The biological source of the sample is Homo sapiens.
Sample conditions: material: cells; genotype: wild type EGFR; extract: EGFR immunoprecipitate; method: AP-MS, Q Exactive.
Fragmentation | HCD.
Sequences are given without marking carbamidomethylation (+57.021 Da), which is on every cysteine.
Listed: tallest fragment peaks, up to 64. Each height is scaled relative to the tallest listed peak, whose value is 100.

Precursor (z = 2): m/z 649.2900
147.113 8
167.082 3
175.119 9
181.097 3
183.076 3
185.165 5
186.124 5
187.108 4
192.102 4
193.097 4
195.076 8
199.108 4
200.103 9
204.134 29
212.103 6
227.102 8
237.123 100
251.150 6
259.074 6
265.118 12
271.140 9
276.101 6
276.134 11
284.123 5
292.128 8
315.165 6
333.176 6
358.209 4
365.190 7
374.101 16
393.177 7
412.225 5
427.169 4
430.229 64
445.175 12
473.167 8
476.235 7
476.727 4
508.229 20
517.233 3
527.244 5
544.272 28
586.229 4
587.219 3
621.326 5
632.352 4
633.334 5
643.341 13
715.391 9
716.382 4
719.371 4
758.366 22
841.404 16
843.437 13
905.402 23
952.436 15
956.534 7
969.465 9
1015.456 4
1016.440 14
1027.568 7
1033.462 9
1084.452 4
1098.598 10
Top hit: TYQM[+15.9949]DVNPEGK
Estimated probability: 0.99
Molecular formula: C54H84N14O21S
Error: -0.1 ppm
Intensity explained: 65%
Source protein: Epidermal growth factor receptor (EGFR, P00533)
Location: 274-284
Neutral mass: 1296.565 Da
Residues whose order the peaks leave open: T1-Y2
Peak identities: y1 = 147.113; y2-H2O = 186.124; y2-NH3 = 187.108; internal PE-CO = 199.108; y2 = 204.134; internal NP = 212.103; internal PE = 227.102; a2 = 237.123; b2 = 265.118; internal QM[+15.9949] = 276.101; internal PEG = 284.123; internal YQ = 292.128; y3-H2O = 315.165; y3 = 333.176; b3 = 393.177; y4 = 430.229; y9-H2O 2+ = 508.229; y9 2+ = 517.233; y5-NH3 = 527.244; y5 = 544.272; y6 = 643.341; y7 = 758.366; y8-CH4SO = 841.404; y8 = 905.402; y9-CH4SO = 969.465; y9-H2O = 1015.456; y9-NH3 = 1016.440; y9 = 1033.462